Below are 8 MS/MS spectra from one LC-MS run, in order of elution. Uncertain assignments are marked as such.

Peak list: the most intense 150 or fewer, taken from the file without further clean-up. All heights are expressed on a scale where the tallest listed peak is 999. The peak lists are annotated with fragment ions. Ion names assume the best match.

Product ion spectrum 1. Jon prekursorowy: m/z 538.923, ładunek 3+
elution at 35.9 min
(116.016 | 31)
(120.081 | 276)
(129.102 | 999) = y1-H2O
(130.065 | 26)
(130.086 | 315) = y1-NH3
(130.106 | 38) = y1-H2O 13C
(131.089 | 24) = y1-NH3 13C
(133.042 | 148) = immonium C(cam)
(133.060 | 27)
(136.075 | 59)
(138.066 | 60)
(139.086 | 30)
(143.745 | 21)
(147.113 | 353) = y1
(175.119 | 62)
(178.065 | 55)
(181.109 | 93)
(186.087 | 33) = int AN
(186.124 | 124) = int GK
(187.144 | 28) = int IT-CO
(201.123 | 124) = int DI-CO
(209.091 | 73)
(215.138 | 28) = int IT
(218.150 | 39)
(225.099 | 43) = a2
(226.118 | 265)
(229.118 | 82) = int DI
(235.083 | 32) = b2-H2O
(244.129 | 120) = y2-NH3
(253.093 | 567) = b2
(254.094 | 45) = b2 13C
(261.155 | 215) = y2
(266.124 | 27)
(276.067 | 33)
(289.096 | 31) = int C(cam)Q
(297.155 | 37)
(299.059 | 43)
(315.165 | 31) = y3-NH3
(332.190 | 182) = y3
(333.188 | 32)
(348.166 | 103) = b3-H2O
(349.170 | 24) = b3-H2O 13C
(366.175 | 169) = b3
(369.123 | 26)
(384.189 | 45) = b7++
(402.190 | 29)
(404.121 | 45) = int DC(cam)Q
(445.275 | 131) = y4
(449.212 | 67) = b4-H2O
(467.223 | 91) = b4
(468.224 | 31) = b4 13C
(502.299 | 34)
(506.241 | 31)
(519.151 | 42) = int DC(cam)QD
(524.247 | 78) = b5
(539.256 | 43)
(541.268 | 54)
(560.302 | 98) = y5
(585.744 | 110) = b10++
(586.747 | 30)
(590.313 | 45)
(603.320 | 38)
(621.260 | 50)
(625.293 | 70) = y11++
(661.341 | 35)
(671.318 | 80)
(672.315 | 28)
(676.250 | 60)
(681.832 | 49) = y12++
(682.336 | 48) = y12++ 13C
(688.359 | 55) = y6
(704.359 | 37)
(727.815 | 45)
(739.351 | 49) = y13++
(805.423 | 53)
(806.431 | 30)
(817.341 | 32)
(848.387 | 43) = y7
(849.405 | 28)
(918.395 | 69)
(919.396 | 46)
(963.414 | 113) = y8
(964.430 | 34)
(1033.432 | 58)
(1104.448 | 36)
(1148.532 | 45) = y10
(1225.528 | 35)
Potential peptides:
  HDITGKDC(cam)QDIANK (prob. 99%)
Calculated monoisotopic mass: 1613.7468 Da | Species: Homo sapiens

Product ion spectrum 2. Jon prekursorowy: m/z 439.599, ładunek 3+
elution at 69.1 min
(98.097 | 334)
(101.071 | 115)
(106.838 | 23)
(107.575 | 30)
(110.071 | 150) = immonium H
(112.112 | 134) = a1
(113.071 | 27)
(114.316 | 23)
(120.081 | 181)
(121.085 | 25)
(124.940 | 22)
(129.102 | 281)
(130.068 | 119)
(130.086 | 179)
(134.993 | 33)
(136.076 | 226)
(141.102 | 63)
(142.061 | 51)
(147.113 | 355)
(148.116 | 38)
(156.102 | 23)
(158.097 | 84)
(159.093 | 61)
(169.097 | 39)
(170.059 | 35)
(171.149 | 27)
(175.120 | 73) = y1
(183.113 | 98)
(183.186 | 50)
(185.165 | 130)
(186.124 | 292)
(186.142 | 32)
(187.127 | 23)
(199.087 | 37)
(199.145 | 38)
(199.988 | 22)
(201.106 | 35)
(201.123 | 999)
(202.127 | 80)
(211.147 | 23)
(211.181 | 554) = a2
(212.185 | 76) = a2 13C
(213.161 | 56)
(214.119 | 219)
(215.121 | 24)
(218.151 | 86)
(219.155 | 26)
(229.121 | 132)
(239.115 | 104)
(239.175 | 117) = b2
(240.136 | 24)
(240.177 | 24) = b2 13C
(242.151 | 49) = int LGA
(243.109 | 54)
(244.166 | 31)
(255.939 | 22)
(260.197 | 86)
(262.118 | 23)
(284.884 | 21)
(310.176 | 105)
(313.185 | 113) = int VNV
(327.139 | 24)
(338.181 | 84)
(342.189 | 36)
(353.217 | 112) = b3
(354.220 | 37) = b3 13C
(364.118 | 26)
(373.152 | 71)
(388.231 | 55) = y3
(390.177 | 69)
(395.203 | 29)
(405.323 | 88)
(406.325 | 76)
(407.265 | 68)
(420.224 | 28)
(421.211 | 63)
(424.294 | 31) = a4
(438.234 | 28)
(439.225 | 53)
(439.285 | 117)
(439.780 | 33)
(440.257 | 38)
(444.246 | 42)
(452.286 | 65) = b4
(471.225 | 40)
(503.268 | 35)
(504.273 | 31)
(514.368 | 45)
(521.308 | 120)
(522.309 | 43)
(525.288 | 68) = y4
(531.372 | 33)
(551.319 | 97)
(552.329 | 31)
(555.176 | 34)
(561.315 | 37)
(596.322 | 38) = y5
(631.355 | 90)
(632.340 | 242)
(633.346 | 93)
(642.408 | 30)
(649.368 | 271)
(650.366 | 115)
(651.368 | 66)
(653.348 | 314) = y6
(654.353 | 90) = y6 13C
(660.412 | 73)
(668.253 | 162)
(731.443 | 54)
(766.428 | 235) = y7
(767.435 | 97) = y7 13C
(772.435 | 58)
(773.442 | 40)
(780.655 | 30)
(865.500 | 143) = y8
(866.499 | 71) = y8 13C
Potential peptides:
  (+26)-LVNVVLGAHNVR (prob. 85%)
  something unlisted (prob. 15%)
Calculated monoisotopic mass: 1315.7725 Da | Species: Homo sapiens

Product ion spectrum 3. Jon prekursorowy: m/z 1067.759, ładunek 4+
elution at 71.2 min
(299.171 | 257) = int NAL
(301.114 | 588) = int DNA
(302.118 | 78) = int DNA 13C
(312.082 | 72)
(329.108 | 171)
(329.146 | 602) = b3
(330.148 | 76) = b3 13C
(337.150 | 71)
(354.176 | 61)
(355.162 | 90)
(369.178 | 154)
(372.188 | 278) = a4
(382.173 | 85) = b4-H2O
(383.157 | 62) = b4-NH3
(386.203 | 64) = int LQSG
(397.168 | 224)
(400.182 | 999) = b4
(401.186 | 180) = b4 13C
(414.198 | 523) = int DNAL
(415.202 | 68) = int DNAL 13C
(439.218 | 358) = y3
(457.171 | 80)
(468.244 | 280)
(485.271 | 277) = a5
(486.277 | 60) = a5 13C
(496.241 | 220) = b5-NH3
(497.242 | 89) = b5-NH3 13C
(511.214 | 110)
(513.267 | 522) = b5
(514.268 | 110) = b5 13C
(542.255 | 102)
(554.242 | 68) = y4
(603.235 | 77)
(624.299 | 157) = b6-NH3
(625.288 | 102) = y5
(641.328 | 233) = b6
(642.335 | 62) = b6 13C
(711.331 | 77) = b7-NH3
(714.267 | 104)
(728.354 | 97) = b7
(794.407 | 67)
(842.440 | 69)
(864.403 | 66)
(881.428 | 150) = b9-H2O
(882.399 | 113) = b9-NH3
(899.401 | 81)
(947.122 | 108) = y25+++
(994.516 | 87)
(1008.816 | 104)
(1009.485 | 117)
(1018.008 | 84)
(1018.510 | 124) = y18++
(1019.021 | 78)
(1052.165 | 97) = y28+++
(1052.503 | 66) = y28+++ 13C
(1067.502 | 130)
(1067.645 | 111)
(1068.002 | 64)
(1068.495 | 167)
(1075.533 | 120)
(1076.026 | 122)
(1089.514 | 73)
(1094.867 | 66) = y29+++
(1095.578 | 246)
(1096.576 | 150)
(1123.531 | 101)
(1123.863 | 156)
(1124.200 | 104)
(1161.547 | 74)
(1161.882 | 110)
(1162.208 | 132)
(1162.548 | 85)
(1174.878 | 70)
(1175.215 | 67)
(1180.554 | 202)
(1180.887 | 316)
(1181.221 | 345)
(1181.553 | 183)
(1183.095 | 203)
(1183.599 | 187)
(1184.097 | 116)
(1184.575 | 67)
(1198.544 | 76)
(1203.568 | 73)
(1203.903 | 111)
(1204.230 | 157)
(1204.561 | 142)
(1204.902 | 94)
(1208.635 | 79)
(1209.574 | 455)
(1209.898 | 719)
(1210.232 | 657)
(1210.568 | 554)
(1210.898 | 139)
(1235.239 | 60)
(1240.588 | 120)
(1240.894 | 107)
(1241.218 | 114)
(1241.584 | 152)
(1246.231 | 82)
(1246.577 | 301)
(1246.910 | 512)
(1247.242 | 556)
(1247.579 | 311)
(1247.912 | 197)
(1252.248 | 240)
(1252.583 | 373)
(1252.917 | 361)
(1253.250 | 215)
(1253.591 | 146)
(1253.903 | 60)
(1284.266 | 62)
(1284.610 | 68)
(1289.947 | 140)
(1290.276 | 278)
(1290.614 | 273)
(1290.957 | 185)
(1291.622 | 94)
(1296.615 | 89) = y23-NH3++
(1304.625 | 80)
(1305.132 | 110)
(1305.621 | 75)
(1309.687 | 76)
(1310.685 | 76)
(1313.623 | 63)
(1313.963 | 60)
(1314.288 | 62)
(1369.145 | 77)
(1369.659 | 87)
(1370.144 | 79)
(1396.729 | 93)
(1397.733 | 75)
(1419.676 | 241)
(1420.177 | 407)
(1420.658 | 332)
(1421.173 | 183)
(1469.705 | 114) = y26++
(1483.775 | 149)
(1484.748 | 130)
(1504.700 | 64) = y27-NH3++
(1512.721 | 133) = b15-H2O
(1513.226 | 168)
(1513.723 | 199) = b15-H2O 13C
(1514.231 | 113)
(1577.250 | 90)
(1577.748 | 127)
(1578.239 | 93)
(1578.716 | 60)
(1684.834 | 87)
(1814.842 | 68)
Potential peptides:
  VDNALQSGNSQESVTEQDSKDSTYSLSSTLTLSK(me3)ADYEK (prob. 25%)
  VDNALQSGNSQESVTEQDSK(me3)DSTYSLSSTLTLSKADYEK (prob. 5%)
  something unlisted (prob. 70%)
The fragments leave the site open.

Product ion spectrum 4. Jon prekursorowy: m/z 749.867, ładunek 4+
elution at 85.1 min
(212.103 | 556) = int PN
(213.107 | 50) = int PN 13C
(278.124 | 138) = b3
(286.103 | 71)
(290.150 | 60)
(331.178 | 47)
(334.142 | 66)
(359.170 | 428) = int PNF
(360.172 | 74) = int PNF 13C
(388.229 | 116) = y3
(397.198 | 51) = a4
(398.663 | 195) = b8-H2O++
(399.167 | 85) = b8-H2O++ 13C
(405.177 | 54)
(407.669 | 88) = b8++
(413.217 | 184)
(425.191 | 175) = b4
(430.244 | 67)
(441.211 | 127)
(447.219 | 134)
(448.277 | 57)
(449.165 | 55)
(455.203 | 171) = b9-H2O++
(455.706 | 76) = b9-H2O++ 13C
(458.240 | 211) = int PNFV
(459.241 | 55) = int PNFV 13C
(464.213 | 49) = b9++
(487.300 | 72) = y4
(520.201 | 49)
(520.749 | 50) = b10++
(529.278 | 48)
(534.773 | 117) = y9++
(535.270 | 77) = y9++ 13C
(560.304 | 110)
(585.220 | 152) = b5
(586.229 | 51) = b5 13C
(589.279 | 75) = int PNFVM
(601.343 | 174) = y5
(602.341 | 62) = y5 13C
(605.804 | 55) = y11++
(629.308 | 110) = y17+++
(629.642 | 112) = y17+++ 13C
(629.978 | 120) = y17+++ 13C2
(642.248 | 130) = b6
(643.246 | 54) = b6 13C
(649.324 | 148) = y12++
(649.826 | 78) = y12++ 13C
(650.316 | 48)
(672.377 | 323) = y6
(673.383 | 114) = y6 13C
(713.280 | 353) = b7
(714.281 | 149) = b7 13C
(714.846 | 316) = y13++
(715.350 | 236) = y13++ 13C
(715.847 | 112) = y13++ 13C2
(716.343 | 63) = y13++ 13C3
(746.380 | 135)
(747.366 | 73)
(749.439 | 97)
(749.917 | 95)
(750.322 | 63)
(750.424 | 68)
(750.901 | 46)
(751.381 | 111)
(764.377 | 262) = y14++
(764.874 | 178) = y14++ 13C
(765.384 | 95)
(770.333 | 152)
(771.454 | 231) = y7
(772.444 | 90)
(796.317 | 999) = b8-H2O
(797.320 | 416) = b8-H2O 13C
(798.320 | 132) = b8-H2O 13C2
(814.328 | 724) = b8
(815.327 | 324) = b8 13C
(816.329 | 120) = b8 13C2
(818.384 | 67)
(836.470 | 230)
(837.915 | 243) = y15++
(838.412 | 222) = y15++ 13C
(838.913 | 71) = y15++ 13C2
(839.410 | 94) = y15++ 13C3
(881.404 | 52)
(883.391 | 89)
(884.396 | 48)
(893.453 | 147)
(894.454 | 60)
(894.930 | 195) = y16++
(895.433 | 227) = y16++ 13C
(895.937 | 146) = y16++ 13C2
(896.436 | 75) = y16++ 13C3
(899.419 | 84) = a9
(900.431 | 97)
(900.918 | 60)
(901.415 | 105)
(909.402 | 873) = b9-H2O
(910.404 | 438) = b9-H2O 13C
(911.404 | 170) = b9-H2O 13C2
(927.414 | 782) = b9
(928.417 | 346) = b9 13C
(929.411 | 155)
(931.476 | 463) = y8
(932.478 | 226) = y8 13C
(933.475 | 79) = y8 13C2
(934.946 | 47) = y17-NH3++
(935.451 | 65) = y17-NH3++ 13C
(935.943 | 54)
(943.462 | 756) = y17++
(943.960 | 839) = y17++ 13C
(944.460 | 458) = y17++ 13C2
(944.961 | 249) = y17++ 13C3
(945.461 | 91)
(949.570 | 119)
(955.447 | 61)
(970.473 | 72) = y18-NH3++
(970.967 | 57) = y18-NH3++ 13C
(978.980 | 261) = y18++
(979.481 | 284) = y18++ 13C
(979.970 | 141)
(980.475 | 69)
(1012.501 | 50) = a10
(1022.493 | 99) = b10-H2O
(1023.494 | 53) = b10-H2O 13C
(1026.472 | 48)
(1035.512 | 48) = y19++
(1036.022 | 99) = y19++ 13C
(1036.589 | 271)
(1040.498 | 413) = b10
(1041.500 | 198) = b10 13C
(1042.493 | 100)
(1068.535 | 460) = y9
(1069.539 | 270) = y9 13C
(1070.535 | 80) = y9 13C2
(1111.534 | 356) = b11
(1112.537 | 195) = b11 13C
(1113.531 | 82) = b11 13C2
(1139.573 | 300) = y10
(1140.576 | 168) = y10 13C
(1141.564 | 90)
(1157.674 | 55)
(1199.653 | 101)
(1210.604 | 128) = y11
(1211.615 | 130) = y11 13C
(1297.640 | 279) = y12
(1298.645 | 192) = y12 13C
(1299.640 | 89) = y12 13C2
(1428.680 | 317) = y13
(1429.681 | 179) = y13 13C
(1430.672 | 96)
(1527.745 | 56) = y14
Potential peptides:
  (+26)-GGHFC(cam)GATLIAPNFVMSAAHC(cam)VANVNVR (prob. 85%)
  something unlisted (prob. 15%)
Calculated monoisotopic mass: 2995.4368 Da | Species: Homo sapiens

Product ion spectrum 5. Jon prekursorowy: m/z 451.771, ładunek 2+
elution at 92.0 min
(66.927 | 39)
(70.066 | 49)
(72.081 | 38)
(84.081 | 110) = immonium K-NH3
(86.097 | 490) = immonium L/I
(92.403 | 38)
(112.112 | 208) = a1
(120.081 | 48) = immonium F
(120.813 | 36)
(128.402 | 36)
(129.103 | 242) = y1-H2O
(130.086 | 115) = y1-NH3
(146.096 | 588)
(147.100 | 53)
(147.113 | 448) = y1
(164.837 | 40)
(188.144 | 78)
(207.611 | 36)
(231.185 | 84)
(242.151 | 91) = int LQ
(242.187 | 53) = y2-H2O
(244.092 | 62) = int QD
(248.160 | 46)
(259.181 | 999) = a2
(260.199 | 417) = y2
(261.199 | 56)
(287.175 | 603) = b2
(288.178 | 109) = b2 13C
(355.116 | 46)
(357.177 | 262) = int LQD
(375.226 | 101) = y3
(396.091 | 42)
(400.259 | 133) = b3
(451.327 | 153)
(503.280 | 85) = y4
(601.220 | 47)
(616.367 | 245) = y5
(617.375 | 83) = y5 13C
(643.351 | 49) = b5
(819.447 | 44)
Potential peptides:
  (+26)-IFLQDIK (prob. 90%)
Calculated monoisotopic mass: 901.5273 Da | Species: Homo sapiens

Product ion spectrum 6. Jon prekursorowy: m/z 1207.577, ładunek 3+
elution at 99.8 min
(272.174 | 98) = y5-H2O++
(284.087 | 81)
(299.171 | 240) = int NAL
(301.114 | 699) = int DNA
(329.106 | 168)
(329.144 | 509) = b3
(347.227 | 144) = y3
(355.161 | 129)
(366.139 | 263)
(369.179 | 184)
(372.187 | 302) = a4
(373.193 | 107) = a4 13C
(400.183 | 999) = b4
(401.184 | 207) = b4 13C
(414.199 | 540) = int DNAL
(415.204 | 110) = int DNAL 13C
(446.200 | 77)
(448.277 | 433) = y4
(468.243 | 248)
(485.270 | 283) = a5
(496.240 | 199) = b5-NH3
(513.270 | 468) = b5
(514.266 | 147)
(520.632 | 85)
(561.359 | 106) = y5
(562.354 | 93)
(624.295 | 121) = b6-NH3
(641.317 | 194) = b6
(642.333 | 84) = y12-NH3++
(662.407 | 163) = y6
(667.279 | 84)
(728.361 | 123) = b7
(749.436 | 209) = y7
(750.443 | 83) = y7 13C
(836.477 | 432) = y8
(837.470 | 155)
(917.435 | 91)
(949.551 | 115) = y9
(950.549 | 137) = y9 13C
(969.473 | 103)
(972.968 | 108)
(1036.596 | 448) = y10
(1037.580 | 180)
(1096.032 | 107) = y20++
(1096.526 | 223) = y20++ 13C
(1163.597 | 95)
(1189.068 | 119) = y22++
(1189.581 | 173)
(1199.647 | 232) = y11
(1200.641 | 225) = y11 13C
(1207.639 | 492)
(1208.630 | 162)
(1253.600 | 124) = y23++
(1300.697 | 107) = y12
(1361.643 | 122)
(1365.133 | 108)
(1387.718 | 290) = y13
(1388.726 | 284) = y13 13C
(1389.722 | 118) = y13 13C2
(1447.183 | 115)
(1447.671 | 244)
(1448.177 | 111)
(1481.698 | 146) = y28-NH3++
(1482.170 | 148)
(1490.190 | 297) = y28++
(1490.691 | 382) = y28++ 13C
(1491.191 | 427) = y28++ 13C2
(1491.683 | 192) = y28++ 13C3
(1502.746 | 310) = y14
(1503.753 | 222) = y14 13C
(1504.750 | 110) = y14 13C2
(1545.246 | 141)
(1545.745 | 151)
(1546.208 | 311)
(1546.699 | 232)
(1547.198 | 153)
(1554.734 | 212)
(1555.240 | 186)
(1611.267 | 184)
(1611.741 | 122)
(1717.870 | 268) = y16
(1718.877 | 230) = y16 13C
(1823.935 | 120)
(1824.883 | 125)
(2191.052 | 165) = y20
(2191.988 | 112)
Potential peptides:
  VDNALQSGNSQESVTEQDSKDSTYSLSSTLTLSK picked at isotope +1 (prob. 70%)
  VDNALQSGNSQ(deam)ESVTEQDSKDSTYSLSSTLTLSK (prob. 15%)
  VDNALQSGN(deam)SQESVTEQDSKDSTYSLSSTLTLSK (prob. 5%)

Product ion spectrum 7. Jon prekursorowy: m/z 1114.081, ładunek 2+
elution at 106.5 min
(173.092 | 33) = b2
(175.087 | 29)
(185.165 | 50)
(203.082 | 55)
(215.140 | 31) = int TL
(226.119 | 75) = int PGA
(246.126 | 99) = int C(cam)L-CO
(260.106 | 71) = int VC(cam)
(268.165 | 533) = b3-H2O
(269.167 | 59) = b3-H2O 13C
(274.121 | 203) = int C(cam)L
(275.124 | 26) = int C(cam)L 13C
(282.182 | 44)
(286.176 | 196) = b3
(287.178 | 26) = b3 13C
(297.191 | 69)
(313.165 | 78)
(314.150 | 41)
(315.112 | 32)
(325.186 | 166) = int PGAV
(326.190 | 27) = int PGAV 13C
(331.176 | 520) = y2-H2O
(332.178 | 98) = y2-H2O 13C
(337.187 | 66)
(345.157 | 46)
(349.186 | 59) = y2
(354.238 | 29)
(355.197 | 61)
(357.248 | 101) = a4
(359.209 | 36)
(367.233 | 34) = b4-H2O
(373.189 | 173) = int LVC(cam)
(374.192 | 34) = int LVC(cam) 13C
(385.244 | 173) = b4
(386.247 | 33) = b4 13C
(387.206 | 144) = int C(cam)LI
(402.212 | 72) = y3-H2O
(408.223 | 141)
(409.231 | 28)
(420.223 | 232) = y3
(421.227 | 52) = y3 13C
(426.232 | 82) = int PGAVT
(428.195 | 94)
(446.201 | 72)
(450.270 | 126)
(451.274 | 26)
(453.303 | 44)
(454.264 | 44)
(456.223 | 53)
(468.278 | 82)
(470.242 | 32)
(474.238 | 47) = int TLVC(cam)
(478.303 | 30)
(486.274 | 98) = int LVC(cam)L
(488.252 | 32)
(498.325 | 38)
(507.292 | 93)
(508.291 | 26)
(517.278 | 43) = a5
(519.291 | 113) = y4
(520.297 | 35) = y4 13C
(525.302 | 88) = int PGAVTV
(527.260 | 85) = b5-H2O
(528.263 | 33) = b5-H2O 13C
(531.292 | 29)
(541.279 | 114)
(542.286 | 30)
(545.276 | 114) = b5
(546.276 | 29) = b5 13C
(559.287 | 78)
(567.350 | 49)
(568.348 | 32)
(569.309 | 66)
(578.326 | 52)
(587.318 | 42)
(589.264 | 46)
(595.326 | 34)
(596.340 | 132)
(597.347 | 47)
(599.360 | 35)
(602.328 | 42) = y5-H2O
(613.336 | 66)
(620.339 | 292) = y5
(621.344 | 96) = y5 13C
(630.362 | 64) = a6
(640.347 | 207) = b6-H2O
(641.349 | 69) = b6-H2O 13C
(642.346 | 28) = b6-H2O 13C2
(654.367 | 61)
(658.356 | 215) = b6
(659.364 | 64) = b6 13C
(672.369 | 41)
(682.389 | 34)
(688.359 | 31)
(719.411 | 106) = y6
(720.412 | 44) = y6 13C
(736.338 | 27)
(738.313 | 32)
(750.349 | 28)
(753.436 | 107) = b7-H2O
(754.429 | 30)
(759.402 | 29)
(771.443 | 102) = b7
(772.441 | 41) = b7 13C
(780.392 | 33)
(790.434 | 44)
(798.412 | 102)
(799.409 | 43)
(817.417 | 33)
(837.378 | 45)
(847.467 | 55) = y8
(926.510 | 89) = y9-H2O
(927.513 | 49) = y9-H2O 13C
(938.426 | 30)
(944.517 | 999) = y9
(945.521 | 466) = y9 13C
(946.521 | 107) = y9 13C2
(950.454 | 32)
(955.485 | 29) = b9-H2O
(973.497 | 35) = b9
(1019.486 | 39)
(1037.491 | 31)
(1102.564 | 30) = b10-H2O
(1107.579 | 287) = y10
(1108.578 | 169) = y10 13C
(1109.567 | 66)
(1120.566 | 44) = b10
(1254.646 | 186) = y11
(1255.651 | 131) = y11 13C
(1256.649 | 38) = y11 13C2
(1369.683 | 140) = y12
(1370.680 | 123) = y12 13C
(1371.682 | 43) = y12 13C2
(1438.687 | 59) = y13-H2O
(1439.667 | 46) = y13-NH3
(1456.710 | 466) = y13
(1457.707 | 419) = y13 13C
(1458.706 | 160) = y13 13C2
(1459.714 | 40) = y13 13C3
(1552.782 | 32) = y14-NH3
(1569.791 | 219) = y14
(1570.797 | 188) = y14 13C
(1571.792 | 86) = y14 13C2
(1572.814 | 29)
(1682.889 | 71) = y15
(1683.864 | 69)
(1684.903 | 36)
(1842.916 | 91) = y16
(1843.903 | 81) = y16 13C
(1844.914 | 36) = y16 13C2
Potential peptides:
  ATLVC(cam)LISDFYPGAVTVAW(ox)K (prob. 75%)
  something unlisted (prob. 25%)

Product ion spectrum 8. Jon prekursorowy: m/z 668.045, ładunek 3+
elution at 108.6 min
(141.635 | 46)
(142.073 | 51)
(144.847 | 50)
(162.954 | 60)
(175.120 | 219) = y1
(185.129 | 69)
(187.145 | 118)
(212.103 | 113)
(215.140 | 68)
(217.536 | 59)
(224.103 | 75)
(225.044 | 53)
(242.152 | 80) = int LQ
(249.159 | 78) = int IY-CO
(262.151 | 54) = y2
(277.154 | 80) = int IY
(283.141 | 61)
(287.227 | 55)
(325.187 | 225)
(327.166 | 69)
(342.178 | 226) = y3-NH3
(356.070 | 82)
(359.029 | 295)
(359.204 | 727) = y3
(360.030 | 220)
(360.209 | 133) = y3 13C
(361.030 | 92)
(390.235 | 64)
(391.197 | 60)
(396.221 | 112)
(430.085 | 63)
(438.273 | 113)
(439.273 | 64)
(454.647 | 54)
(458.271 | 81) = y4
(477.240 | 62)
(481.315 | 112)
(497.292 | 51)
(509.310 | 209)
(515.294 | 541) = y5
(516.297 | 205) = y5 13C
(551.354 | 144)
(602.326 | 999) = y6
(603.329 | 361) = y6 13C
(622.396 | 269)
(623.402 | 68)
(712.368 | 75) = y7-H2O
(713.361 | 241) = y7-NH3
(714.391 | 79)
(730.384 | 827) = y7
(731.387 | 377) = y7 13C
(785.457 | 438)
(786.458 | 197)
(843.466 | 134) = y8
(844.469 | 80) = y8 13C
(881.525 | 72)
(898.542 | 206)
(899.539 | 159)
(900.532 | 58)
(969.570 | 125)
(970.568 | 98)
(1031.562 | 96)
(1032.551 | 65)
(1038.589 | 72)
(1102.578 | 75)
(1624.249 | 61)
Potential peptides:
  APKRLIYAASSLQSGVPSR picked at isotope +1 (prob. 90%)
Calculated monoisotopic mass: 2000.1167 Da | Species: Homo sapiens

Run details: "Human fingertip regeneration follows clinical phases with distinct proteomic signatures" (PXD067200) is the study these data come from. This sample is of Homo sapiens origin. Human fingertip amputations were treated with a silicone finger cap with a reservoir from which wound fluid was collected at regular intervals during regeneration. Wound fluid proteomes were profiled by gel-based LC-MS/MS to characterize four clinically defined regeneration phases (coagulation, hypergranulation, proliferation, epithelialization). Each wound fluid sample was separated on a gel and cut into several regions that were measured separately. The enzyme used for digestion was trypsin. The instrument in this experiment was Q Exactive HF.